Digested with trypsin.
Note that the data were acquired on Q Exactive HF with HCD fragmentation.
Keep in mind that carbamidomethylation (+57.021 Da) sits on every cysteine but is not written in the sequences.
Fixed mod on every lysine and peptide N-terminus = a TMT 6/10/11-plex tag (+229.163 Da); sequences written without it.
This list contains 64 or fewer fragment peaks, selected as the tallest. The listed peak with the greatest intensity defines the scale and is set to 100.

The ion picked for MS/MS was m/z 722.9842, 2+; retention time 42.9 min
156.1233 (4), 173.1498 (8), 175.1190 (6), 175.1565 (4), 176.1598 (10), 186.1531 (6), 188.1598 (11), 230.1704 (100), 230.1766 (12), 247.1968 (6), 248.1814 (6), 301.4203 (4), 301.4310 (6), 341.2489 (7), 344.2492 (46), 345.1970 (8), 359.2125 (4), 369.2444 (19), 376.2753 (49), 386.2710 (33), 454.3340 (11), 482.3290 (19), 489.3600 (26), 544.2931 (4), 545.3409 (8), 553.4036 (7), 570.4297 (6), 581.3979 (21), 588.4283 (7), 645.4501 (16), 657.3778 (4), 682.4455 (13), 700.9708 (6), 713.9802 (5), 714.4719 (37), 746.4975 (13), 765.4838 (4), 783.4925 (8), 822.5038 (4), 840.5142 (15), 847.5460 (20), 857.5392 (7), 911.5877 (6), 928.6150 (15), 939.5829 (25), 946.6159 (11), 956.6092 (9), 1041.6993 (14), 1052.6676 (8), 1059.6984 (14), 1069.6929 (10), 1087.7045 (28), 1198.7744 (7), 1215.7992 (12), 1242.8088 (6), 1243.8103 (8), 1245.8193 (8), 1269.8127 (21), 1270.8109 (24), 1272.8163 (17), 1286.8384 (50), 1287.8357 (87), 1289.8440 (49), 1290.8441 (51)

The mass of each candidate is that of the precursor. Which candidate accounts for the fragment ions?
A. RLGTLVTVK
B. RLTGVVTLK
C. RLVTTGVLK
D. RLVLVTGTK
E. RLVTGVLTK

C; RLVTTGVLK.

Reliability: firm, 99%
Matched peaks:
230.1704 cleaved tag
376.2753 y1
714.4719 p-NH3(2+)
386.2710 b1
489.3600 y2
939.5829 b7-NH3
581.3979 b3-NH3
847.5460 y6
482.3290 b2-NH3
645.4501 y4
928.6150 a7
840.5142 b6-NH3
1059.6984 y8
1041.6993 a8
746.4975 y5
682.4455 b4-NH3
946.6159 y7
1069.6929 b8
956.6092 b7
783.4925 b5-NH3
1052.6676 b8-NH3
588.4283 y3
857.5392 b6
570.4297 a3
713.9802 p-H2O(2+)